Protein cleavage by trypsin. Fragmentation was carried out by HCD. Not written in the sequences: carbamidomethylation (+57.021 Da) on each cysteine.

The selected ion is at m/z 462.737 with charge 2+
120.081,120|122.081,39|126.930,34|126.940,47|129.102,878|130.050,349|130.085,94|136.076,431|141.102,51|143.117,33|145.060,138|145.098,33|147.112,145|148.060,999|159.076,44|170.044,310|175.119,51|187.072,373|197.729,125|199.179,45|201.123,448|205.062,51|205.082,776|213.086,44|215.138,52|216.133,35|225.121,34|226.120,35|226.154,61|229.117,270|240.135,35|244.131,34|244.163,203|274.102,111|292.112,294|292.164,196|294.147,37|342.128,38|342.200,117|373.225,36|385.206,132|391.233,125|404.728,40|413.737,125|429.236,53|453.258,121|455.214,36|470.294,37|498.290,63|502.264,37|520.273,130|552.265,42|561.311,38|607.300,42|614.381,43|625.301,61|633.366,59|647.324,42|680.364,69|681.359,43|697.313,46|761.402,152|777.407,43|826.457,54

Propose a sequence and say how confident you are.
YKVEISGE
Assignment confidence: 0.99

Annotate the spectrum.
148.06 y1, 205.08 y2, 292.11 y3, 761.40 y7, 292.16 b2, 391.23 b3, 520.27 b4, 777.41 b7, 130.05 y1-H2O, 187.07 y2-H2O, 274.10 y3-H2O, 373.23 b3-H2O, 502.26 b4-H2O, 145.06 internal-SG, 201.12 internal-IS, 229.12 internal-VE, 342.20 internal-VEI, 429.24 internal-VEIS, 470.29 internal-KVEI, 136.08 immonium Y

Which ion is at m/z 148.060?
Ion: y1. m/z: 148.060. Corresponds to the last residue (E), charge 1+.